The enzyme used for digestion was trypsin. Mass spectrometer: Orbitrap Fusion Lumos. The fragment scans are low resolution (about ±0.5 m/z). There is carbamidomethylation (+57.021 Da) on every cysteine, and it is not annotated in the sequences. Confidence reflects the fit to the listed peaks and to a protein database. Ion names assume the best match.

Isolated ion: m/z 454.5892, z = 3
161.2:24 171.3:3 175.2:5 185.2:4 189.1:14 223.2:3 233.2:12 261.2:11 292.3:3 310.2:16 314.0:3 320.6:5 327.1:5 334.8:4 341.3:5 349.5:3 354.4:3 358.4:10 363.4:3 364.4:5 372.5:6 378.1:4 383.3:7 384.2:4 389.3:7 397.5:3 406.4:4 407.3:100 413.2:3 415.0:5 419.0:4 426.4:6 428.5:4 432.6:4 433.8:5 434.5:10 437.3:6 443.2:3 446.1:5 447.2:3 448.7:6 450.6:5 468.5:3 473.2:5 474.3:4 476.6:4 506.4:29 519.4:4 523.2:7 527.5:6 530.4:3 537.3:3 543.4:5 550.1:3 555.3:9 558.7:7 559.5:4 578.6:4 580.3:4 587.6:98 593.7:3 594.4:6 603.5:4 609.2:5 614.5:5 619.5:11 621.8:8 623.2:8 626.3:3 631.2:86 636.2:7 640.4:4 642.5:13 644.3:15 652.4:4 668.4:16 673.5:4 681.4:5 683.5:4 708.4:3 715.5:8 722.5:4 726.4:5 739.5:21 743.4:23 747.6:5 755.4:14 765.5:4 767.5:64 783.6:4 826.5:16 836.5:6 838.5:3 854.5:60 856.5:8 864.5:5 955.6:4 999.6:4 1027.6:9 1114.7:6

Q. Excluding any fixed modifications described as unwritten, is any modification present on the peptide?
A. No modifications to list.

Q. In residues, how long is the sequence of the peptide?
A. Its length is 13 residues.

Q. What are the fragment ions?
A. 310.2 [y2]; 407.3 [y3]; 506.4 [y4]; 619.5 [y5]; 587.6 [y11++]; 631.2 [y12++]; 189.1 [b2]; 473.2 [b5]; 530.4 [b6]; 644.3 [b7]; 743.4 [b8]; 856.5 [b9]; 955.6 [b10]; 389.3 [y3-H2O]; 161.2 [a2]

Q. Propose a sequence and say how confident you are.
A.
* TSGARGNVIVPYK, 0.99

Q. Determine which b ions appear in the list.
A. b2, b5, b6, b7, b8, b9 and b10.